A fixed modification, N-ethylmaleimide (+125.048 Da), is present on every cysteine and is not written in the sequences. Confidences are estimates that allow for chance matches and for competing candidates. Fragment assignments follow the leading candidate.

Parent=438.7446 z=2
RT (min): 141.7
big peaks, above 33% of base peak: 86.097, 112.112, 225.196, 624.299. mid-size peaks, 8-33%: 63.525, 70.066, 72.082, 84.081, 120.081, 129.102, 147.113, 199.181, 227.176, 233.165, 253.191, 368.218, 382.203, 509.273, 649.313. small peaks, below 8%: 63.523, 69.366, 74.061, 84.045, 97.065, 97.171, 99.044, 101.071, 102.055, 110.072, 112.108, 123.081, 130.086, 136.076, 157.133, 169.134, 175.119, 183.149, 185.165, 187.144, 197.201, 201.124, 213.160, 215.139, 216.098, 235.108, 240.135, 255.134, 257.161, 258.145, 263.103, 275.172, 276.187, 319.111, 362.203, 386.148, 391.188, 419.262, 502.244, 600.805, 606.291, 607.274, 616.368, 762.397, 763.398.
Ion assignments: no ion series assigned
Call: none found
Precursor neutral mass: 875.475 Da

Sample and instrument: The sample comes from Drosophila melanogaster. Recorded for this sample: strain: S2R+; material: cells; genotype: control knockdown (lacZ dsRNA). The enzyme used for digestion was trypsin. Instrument = Q Exactive Plus; fragmentation = HCD.